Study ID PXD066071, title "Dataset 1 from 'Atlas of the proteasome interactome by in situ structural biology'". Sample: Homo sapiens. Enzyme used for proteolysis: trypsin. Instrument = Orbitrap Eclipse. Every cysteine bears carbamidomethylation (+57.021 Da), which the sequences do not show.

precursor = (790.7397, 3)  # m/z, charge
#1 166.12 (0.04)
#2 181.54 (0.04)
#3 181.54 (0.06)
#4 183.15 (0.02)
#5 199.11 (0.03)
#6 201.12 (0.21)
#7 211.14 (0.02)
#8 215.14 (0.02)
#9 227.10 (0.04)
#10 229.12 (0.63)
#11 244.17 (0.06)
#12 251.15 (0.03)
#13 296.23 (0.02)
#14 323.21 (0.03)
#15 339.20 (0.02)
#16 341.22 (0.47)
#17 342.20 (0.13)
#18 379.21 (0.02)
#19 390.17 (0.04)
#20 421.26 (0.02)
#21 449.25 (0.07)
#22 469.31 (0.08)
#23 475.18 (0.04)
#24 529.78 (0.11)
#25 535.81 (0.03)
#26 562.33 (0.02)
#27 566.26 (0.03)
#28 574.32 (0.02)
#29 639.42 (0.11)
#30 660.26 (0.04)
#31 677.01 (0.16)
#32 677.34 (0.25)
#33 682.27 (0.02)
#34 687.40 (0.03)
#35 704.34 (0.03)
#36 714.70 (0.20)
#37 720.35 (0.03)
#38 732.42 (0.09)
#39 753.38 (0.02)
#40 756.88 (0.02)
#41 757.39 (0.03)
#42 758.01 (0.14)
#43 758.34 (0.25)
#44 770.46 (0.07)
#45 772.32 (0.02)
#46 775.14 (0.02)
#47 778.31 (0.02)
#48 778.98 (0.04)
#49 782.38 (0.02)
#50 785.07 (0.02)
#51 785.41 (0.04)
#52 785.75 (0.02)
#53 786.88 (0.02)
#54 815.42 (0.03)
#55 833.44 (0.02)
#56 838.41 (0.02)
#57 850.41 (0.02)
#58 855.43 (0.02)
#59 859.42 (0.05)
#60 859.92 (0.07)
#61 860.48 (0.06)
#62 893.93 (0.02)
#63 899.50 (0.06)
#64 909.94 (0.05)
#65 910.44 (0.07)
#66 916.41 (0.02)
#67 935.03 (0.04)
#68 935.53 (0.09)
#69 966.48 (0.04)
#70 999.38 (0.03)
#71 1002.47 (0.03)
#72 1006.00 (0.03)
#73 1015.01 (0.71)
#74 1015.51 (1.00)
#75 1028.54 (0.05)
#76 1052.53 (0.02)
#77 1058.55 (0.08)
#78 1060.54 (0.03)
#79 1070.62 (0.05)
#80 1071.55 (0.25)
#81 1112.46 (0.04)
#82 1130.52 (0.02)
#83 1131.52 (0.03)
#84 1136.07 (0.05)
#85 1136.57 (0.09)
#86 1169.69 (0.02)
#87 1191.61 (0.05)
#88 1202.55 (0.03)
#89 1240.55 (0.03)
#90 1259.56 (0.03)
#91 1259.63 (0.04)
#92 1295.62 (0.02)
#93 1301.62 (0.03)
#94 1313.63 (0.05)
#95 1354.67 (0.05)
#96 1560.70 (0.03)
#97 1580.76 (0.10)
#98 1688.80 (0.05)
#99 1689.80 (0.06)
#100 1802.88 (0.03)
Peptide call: VELPLTHPEYYEEMGIKPPK (very strong)
Modified residues: none
Chemical formula: C110H168N24O32S
Precursor mass error: -0.2 ppm
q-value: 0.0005
From protein: 26S proteasome regulatory subunit 4 (PSMC1, P62191)
Position in protein: 201-220
Precursor neutral mass: 2369.197 Da
Specificity: one end was not made by the enzyme
Peaks accounted for: 183.15: int LP-CO, 199.11: int PE-CO, 201.12: a2, 211.14: int LP, 215.14: int LT, 227.10: int PE, 229.12: b2, 244.17: y2, 323.21: y3-H2O, 341.22: y3, 342.20: b3, 390.17: int PEY, 449.25: int PLTH, 469.31: y4, 639.42: y6, 677.01: y17+++, 677.34: y17+++ isotope, 682.27: int PEYYE, 714.70: y18+++, 770.46: y7, 785.07: prec-NH3+++, 850.41: y14-H2O++, 859.42: y14++, 859.92: y14++ isotope, 899.50: y8, 909.94: y15++, 910.44: y15++ isotope, 966.48: y16++, 1006.00: y17-H2O++, 1015.01: y17++, 1015.51: b17++, 1028.54: y9, 1071.55: y18++, 1136.07: y19++, 1136.57: y19++ isotope, 1191.61: y10, 1354.67: y11, 1580.76: y13